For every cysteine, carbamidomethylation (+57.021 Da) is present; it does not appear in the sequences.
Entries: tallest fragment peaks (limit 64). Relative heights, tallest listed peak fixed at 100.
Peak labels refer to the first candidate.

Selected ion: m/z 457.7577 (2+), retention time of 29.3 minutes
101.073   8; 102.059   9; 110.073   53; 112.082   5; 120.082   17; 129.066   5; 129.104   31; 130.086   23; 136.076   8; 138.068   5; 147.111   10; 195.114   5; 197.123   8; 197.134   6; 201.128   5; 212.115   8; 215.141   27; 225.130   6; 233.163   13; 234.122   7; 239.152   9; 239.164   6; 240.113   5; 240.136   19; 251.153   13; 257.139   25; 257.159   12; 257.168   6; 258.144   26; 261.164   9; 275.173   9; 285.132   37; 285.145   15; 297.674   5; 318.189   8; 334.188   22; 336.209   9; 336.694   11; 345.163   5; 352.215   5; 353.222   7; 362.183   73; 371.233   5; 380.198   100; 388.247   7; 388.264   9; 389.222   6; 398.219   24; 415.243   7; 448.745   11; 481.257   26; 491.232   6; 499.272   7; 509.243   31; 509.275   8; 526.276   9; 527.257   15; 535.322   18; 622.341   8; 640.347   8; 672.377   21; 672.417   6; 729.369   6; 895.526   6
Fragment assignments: 147.111 -> y1 +K, 275.173 -> y2 +Q, 535.322 -> y4 +FL, 672.377 -> y5 +H, 336.694 -> y5++, 380.198 -> b3 +ELH, 527.257 -> b4 +F, 640.347 -> b5 +L, 129.104 -> y1-H2O, 130.086 -> y1-NH3, 257.159 -> y2-H2O, 258.144 -> y2-NH3, 371.233 -> y3-NH3, 362.183 -> b3-H2O, 509.243 -> b4-H2O, 622.341 -> b5-H2O, 215.141 -> a2, 448.745 -> prec-H2O++, 257.139 -> internal HF-CO, 285.132 -> internal HF, 398.219 -> internal LHF, 526.276 -> internal HFLQ, 110.073 -> imm H, 120.082 -> imm F
Sequence: ELHFLQK [0.95]
Chemical formula: C43H67N11O11
Theoretical neutral mass: 913.5022 Da
Error: -1.4 ppm
Matched intensity: 64%
Bonds covered: 5 of 6
Protein's organism: Mus musculus
Order not fixed by the main ion series: E1-L2

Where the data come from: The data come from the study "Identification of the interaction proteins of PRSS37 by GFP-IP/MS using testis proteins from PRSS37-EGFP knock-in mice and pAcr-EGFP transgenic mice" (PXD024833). This one is from Mus musculus. Recorded for this sample: material: testis; genotype: pAcr-EGFP transgenic; extract: anti-GFP immunoprecipitation. Cleaved with trypsin. Acquisition was done on TripleTOF 5600.